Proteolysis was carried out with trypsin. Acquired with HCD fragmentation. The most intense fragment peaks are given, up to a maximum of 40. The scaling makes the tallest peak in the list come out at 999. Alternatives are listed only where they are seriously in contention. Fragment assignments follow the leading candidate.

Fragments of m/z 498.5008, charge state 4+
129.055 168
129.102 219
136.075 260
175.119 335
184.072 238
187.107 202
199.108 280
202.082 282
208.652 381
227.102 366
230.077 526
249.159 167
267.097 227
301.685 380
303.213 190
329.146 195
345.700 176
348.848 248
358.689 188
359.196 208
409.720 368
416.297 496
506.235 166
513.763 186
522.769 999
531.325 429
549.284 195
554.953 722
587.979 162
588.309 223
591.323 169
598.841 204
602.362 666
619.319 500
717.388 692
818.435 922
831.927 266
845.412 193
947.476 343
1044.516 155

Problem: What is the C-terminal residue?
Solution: Arginine [R].

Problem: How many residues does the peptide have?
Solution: 17 residues in total.

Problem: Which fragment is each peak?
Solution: 175.12 -> y1 +R | 303.21 -> y2 +K | 416.30 -> y3 +L | 208.65 -> y3²⁺ | 531.33 -> y4 +D | 602.36 -> y5 +A | 301.69 -> y5²⁺ | 717.39 -> y6 +D | 359.20 -> y6²⁺ | 818.44 -> y7 +T | 409.72 -> y7²⁺ | 348.85 -> y9³⁺ +PE | 831.93 -> y14²⁺ | 554.95 -> y14³⁺ | 587.98 -> y15³⁺ +V | 230.08 -> b2 +ND | 329.15 -> b3 +V | 1044.52 -> b9 | 202.08 -> a2 | 199.11 -> internal PE-CO | 227.10 -> internal PE | 506.24 -> internal GYRE | 136.08 -> Imm-Y | 588.31 -> y15³⁺ M+1

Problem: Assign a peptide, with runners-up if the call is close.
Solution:
  NDVGYRELPETDADLKR	0.99

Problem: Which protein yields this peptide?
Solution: Histone PARylation factor 1 (HPF1, Q9NWY4), residues 234 to 250.